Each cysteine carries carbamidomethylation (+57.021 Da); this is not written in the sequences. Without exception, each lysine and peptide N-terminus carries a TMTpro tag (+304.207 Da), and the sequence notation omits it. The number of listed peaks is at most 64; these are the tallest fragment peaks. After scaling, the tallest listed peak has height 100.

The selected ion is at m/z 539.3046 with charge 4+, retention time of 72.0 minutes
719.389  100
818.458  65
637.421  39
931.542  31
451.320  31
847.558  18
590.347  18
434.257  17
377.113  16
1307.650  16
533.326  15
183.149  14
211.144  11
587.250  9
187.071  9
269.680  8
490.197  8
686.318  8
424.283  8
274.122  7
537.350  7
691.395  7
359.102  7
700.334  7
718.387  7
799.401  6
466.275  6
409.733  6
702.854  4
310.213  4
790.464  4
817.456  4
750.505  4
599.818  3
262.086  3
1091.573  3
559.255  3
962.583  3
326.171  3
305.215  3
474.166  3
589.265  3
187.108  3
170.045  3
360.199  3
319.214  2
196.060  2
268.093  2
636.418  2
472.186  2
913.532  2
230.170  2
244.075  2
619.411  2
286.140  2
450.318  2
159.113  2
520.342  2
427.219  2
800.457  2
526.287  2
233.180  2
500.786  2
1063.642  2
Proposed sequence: EVGEVLCTDPLVSK - high, 99%
PTMs: only the fixed ones
Formula: C82[13C]14H162N18[15N]4O30S
Bond coverage: 13 of 13
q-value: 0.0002
Species: Mus musculus
Neutral mass: 2153.189 Da
Stretches of unproven order: none
Fragment annotation: 719.389 (b4), 818.458 (b5), 637.421 (y3), 931.542 (b6), 451.320 (y1), 847.558 (y5), 590.347 (b3), 434.257 (b1), 377.113 (int CTD), 1307.650 (b9), 533.326 (b2), 183.149 (int PL-CO), 211.144 (int PL), 187.071 (int GE), 269.680 (y2 2+), 490.197 (int LCTD), 424.283 (y5 2+), 274.122 (int LC), 691.395 (a4), 359.102 (int CTD-H2O), 310.213 (y3-H2O 2+), 790.464 (a5), 750.505 (y4), 262.086 (int CT), 1091.573 (b7), 962.583 (y6), 326.171 (int DPL), 305.215 (intact tag), 474.166 (int CTDP), 187.108 (int VS), 319.214 (y3 2+), 913.532 (b6-H2O), 244.075 (int CT-H2O), 619.411 (y3-H2O), 286.140 (int VGE), 159.113 (int VS-CO), 520.342 (y2-H2O), 427.219 (int TDPL), 1063.642 (y7)

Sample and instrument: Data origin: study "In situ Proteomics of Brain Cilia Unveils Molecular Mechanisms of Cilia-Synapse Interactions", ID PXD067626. In terms of species, the sample is from Mus musculus. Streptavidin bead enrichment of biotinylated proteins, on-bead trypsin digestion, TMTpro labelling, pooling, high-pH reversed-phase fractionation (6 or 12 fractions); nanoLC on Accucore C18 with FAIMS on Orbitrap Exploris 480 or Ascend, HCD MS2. Enzyme used for proteolysis: trypsin. Fragmentation technique: HCD.